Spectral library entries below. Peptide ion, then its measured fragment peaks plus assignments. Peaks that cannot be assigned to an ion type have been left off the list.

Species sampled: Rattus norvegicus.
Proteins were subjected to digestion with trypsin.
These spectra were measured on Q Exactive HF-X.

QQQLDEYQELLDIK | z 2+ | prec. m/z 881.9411
239.110	296 b2-H2O
240.100	823 b2-NH3
257.120	292 b2
260.200	584 y2
353.180	138 int QEL-H2O
367.170	195 b3-H2O
368.160	1000 b3-NH3
371.190	214 int QEL
375.220	336 y3
385.180	146 b3
481.240	195 b4-NH3
488.310	274 y4
595.280	188 b5-H2O
596.260	166 b5-NH3
601.390	254 y5
724.330	138 b6-H2O
730.430	164 y6
858.490	146 y7
872.940	237 precursor-H2O 2+
1021.560	221 y8
1144.490	146 b9-H2O
1150.610	194 y9
1265.620	340 y10
1378.730	198 y11
1485.690	182 b12-H2O
Chance of being right: 0.90

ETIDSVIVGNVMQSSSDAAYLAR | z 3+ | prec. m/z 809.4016
203.100	57 a2
213.090	144 b2-H2O
213.160	78 int VI
229.120	76 int ID
231.100	111 b2
246.160	165 y2
271.140	410 int VGN
326.170	169 b3-H2O
342.210	140 y3-NH3
359.240	203 y3
370.210	114 int VGNV
402.180	75 int GNVM
415.220	123 int IDSV
441.200	145 b4-H2O
459.210	79 b4
522.300	275 y4
528.230	178 b5-H2O
546.240	61 b5
575.780	97 y11-H2O 2+
593.340	265 y5
627.300	345 b6-H2O
645.310	151 b6
664.380	545 y6
740.380	178 b7-H2O
758.400	117 b7
779.400	279 y7
839.450	73 b8-H2O
857.460	50 b8
866.440	426 y8
953.470	534 y9
1022.490	81 y10-H2O
1028.520	60 b10
1040.500	1000 y10
1127.600	71 b11
1150.550	105 y11-H2O
1151.540	268 y11-NH3
1168.560	552 y11
1299.600	425 y12
1569.730	54 y15
Chance of being right: 0.99

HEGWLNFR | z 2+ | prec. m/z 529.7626
239.110	491 a2
244.110	72 int GW
249.100	244 b2-H2O
267.110	540 b2
305.160	67 y2-NH3
306.120	96 b3-H2O
322.190	46 y2
373.150	42 int EGW
419.200	82 y3-NH3
510.210	60 b4
520.750	55 precursor-H2O 2+
549.310	136 y4
720.310	67 b6-NH3
735.380	85 y5
775.380	43 y6-NH3
792.410	1000 y6
903.430	68 y7-H2O
921.460	779 y7
Chance of being right: 0.99

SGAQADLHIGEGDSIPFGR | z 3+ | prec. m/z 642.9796
216.100	173 b3
232.140	53 y2
238.630	130 y4 2+
245.130	39 int PF
251.150	164 int LH
315.130	36 int QAD
327.130	31 b4-NH3
344.160	55 b4
379.210	95 y3
437.210	204 int ADLH
438.220	38 b9-H2O 2+
459.240	107 y4-NH3
476.260	1000 y4
589.340	56 y5
625.290	65 b7-H2O
676.380	266 y6
699.360	81 y13 2+
756.880	34 y14 2+
780.360	44 b8
792.390	123 y15 2+
847.410	74 y16-H2O 2+
847.910	103 y16-NH3 2+
848.420	219 y8
977.470	76 y9
1016.470	47 y10-H2O
1034.490	579 y10
1147.580	277 y11
1284.620	47 y12
Chance of being right: 0.99